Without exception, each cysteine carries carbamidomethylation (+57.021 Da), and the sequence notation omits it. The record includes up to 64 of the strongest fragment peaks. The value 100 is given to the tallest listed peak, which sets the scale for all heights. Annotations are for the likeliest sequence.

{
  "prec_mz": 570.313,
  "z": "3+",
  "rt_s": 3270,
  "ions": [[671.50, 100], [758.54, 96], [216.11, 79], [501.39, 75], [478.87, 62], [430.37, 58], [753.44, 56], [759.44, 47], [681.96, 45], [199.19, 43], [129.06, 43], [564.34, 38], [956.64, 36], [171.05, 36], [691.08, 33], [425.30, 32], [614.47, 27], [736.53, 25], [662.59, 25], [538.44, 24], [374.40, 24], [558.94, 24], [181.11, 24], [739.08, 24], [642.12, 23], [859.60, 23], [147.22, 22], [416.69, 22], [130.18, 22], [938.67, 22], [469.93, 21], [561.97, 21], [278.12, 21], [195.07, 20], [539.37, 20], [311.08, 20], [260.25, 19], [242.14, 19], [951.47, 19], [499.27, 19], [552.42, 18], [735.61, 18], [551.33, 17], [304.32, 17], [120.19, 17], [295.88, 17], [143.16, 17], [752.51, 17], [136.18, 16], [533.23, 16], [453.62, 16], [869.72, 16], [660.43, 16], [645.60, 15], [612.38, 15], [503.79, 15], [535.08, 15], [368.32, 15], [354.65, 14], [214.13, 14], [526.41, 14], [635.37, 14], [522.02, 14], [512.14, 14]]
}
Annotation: y(1)-H2O = 129.06, y(1) = 147.22, b(2) = 216.11, y(2) = 260.25, y(4) = 430.37, y(10)++ = 478.87, y(5) = 501.39, precursor-H2O+++ = 564.34, y(6) = 614.47, y(13)++ = 662.59, y(7) = 671.50, y(14)++ = 691.08, b(7) = 753.44, y(8) = 758.54, y(8) 13C = 759.44, y(9) = 859.60, b(9) = 951.47, y(10) = 956.64
Candidate: TNIGHTEPTSGLAGLLK, probability 0.99
Theoretical neutral mass: 1707.9155 Da
Explained intensity: 48%
Residues the ladder does not order: T1-N2, H5-E7, G14-L15

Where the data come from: Species: Methylorubrum extorquens PA1. Sample details: strain: PA1; material: bacterial cells. Peptides were produced with trypsin as the protease. Instrument: Orbitrap Fusion; fragmentation: HCD. Fragment masses are of low resolution, good to about 0.5 m/z.